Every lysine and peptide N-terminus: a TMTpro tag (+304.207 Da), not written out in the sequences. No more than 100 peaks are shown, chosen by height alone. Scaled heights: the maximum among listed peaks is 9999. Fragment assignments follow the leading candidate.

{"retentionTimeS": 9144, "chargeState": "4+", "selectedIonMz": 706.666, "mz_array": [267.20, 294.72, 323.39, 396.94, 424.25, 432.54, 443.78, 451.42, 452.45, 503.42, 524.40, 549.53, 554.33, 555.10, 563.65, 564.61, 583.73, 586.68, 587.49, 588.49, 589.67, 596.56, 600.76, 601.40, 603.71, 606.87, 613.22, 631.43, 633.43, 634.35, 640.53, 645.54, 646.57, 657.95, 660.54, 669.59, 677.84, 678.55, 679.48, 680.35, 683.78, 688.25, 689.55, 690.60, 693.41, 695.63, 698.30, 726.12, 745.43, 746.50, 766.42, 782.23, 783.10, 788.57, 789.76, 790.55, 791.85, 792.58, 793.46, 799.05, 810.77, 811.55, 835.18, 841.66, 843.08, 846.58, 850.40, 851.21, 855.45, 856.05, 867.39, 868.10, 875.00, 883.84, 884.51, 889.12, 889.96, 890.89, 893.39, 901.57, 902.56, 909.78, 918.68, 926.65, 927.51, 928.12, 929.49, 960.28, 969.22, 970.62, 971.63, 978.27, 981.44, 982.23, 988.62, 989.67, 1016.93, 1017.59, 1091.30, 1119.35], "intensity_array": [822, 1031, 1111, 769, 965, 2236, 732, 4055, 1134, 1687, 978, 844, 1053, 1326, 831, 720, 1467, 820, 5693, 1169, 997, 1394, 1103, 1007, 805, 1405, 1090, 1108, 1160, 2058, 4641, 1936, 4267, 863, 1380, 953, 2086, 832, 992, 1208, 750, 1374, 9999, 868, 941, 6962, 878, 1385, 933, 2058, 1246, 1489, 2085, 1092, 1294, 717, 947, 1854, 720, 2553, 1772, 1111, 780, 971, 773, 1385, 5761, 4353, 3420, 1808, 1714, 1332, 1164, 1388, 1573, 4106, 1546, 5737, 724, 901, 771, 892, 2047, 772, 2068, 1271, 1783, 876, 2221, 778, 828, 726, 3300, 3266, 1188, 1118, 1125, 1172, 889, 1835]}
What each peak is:
ion	m/z
y1 +K	451.42
y3 +GH	645.54
y4 +F	792.58
y4++	396.94
y10++	688.25
y13++ +PNI	850.40
y14++ +H	918.68
b4	788.57
b5 +L	901.57
b6 +S	988.62
b7++ +H	563.65
b11++	782.23
b12++ +G	810.77
b13++ +L	867.39
b15++ +LD	981.44
b16++ +A	1016.93
b6-H2O	970.62
a2	503.42
y1 isotope	452.45
y4 isotope	793.46
Leading candidate: LLQELSHPNIIGLLDAFGHK, probability 99%
Modified residues: only the fixed ones
Bonds covered: 12 of 19
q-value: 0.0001
Species: Homo sapiens
Precursor neutral mass: 2822.635 Da
Residues whose order the peaks leave open: L1-E4, P8-I10, L14-D15, G18-H19

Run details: Biological source: Homo sapiens. Conditions of this sample: strain: HEK293T; material: cultured cells; extract: AHA-labelled newly synthesized proteins, streptavidin enrichment. Proteins were digested with trypsin. Fragmentation was carried out by CID, with Orbitrap Fusion Lumos as the instrument. Fragment tolerance: 0.5 m/z.